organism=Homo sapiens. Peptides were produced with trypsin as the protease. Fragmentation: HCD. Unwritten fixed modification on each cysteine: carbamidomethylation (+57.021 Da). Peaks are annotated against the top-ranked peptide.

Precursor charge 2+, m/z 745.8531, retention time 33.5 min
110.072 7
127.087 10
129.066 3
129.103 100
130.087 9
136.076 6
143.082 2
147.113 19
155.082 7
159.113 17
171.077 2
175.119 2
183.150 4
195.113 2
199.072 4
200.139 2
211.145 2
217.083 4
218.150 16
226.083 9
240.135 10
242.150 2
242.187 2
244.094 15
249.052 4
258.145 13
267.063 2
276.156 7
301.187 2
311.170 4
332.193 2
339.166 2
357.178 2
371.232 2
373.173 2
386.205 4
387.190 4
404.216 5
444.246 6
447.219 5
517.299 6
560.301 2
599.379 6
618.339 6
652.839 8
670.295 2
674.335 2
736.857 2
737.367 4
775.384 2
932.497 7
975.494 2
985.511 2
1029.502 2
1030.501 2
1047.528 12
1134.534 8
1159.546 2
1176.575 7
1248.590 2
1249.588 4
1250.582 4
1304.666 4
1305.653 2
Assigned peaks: 147.113 is y1 +K | 218.150 is y2 +A | 332.193 is y3 +N | 447.219 is y4 +N(deam) | 560.301 is y5 +L | 1134.534 is y10 | 244.094 is b2 +EN | 357.178 is b3 +L | 129.103 is y1-H2O | 130.087 is y1-NH3 | 200.139 is y2-H2O | 226.083 is b2-H2O | 339.166 is b3-H2O | 373.173 is int(EDK)
Ranking:
- ENLSDEDKLN(deam)NAK, probability 55%
- ENLSDEDKLNN(deam)AK, probability 40%
The doubt is over which residue is modified.
Species: Homo sapiens
Neutral mass: 1489.692 Da